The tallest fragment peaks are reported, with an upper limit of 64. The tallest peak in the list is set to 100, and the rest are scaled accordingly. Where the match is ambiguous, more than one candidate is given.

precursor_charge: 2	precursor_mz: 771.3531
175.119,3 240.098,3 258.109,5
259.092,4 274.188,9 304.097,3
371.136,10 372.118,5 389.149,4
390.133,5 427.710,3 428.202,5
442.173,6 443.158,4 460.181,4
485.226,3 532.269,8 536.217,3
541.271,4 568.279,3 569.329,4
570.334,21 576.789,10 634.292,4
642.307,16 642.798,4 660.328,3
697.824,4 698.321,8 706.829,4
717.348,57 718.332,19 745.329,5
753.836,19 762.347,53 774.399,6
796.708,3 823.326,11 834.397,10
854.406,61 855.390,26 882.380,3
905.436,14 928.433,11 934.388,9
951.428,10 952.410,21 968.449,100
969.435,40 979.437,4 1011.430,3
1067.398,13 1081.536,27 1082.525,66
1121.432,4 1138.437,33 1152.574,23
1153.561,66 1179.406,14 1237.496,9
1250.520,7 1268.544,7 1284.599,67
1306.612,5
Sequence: EQMALN(+0.98)HGEEQVR
Reliability: 95%
Other candidates: none in contention
PTMs: deamidation on N6
Chemical formula: C62H100N20O24S
Calculated monoisotopic mass: 1540.6940 Da
Error: -1.5 ppm
Cleavages seen: 11 of 12
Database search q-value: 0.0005
Protein match: Bisphosphoglycerate mutase (BPGM, P07738)
Marked peaks: 1284.60 y11 | 1153.56 y10 | 1082.53 y9 | 854.41 y7 | 717.35 y6 | 762.35 prec-H2O++ | 969.44 y8 | 952.41 y8-NH3 | 951.43 y8-H2O | 371.14 b3-H2O | 274.19 y2 | 698.32 y12-NH3++ | 1250.52 b11-H2O | 1268.54 b11 | 442.17 b4-H2O | 258.11 b2 | 372.12 b3-NH3 | 642.80 y11++ | 460.18 b4 | 443.16 b4-NH3 | 259.09 EE internal | 697.82 y12-H2O++ | 706.83 y12++ | 389.15 b3 | 634.29 y11-NH3++ | 882.38 b8 | 240.10 b2-H2O | 175.12 y1 | 427.71 y7++ | 1011.43 b9 | 485.23 y8++ | 660.33 y5 | 568.28 y10-H2O++

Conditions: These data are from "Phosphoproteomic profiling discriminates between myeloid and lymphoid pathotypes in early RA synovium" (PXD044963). Species of origin: Homo sapiens. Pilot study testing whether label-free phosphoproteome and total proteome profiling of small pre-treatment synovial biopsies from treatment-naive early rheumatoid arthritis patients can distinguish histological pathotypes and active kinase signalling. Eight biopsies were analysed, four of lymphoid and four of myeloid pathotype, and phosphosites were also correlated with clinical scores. Digestion: trypsin. Instrument for these spectra: Q Exactive.